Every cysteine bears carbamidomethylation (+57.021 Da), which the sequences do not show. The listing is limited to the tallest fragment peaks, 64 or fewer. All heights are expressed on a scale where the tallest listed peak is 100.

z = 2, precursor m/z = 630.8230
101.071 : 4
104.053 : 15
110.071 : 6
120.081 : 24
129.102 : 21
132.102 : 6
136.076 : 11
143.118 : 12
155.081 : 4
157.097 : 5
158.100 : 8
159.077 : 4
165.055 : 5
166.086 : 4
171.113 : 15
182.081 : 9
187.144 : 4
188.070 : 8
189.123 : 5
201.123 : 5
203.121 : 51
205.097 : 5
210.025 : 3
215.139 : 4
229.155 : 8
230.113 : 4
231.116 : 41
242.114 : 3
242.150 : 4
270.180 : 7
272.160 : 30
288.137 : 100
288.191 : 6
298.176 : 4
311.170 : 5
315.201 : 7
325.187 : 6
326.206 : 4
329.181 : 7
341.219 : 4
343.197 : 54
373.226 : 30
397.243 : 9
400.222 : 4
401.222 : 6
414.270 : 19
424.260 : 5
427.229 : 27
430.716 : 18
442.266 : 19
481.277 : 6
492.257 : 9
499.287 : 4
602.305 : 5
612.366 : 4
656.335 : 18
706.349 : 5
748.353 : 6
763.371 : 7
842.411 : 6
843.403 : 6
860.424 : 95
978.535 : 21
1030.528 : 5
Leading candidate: MVGLPGSGKTQW
Conf.: firm
PTMs: none
Chemical formula: C56H89N15O16S
Calculated monoisotopic mass: 1259.6332 Da
Intensity explained: 58%
Bonds covered: 6 of 11
Protein's organism: Homo sapiens
Order not shown by the fragments: M1-V2, S7-Q11
What each peak is:
101.071	imm Q
104.053	imm M
129.102	internal-VG-CO
143.118	internal-GL-CO
155.081	internal-PG
157.097	internal-VG
171.113	internal-GL
203.121	a2
205.097	y1
230.113	internal-TQ
231.116	b2
242.114	internal-PGS
270.180	internal-VGL
288.137	b3
325.187	internal-GLPG
373.226	a4
401.222	b4
427.229	internal-PGSGK
430.716	y8^2+
706.349	y6
763.371	y7
842.411	y8-H2O
843.403	y8-NH3
860.424	y8
1030.528	y10

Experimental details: Organism of origin: Homo sapiens. Proteins were cut into peptides with chymotrypsin. The mass spectrometer used was Q Exactive Plus, with HCD as the fragmentation method.